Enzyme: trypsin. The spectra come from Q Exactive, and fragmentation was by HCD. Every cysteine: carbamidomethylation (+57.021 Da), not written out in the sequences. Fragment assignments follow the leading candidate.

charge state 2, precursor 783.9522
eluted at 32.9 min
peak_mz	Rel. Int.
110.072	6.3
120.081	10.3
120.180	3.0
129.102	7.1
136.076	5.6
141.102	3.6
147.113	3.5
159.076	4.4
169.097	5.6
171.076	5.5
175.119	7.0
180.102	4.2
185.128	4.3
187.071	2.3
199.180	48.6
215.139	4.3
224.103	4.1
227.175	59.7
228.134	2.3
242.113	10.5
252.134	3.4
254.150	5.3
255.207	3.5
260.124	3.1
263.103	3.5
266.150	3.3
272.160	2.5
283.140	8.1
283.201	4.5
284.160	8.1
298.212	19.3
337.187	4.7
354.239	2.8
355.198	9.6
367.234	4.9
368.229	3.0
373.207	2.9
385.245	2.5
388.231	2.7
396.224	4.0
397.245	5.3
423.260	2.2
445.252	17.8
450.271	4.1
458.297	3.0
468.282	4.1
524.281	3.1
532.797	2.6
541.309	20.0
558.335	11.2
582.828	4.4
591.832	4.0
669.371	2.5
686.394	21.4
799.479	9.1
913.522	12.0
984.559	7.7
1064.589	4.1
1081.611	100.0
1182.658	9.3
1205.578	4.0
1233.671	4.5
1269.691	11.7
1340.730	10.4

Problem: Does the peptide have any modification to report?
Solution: No, none to report.

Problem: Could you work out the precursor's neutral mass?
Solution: 1565.890 Da, found by subtracting 1.00728 from the m/z and multiplying the difference by 2.

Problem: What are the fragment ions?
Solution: 175.119 [y1], 388.231 [y4], 445.252 [y5], 558.335 [y6], 686.394 [y7], 799.479 [y8], 913.522 [y9], 984.559 [y10], 1081.611 [y11], 541.309 [y11(2+)], 1182.658 [y12], 591.832 [y12(2+)], 1269.691 [y13], 1340.730 [y14], 227.175 [b2], 298.212 [b3], 385.245 [b4], 669.371 [y7-NH3], 1064.589 [y11-NH3], 532.797 [y11-NH3(2+)], 582.828 [y12-H2O(2+)], 367.234 [b4-H2O], 468.282 [b5-H2O], 199.180 [a2], 141.102 [int PA-CO], 159.076 [int AS], 169.097 [int PA], 185.128 [int LA], 228.134 [int NI], 242.113 [int AST-H2O], 254.150 [int LAS-H2O], 260.124 [int AST], 272.160 [int LAS], 283.140 [int PAN], 373.207 [int LAST], 396.224 [int PANI], 524.281 [int PANIQ]

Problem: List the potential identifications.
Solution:
  LLASTPANIQIGGGVR (99%)

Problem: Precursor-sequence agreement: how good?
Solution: The theoretical m/z is 783.9517, which gives an error of +0.6 ppm.

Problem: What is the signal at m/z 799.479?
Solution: Peak at m/z 799.479, assigned y8: the last 8 residues (IQIGGGVR), charge 1+.

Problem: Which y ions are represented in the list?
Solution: y1, y4, y5, y6, y7, y8, y9, y10, y11, y12, y13 and y14.